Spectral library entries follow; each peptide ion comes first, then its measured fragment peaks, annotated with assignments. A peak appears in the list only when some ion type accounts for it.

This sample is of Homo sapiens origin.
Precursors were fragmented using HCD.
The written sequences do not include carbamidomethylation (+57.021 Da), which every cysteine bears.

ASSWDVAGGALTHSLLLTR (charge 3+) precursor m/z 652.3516
131.082,4 = a2
159.078,12 = b2
159.092,50 = immonium W
175.119,6 = y1
228.098,11 = b3-18
276.167,6 = y2
389.145,24 = int(SWD)
389.251,13 = y3
619.867,44 = y12^2
620.368,50 = y12^2 13C
655.384,100 = y13^2
702.451,29 = y6
704.920,33 = y14^2
705.417,54 = y14^2 13C
762.429,45 = y15^2
762.934,59 = y15^2 13C
839.514,35 = y7
855.474,8 = y16^2
855.974,9 = y16^2 13C
940.560,40 = y8
1238.717,23 = y12
Confidence: high, 99%